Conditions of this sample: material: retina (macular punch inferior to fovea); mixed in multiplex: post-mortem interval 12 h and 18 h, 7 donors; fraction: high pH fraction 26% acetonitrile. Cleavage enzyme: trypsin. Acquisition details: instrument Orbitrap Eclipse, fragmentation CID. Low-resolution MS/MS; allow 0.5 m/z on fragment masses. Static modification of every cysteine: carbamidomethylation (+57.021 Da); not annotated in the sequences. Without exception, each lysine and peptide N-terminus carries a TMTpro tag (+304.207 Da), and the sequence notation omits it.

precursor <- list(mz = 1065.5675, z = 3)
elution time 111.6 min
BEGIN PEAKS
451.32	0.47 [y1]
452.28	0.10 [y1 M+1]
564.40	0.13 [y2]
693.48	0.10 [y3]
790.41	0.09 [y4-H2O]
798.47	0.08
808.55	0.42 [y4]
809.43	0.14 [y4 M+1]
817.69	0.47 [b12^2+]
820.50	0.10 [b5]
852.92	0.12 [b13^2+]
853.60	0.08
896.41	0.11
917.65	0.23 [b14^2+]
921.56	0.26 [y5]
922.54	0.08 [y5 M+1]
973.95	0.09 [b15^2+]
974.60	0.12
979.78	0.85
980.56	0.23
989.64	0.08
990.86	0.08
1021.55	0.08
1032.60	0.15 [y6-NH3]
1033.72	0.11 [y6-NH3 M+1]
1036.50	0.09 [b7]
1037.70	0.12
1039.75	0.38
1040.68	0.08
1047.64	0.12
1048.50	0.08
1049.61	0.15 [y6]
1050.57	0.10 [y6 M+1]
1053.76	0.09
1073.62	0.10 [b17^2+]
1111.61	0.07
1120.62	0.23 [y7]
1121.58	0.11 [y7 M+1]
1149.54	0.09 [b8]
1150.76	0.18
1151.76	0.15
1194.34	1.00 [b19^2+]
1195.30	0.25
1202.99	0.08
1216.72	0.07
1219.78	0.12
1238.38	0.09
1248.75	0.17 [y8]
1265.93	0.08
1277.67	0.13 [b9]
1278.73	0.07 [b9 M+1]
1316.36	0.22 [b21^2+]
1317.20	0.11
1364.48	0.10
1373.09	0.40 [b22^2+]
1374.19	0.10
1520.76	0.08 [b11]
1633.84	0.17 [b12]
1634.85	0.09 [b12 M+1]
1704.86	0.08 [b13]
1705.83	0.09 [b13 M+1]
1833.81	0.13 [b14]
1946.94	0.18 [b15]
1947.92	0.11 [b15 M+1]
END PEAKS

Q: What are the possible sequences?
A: LDGETTDLQDQIAELQAQIDELK
Assignment confidence: 99%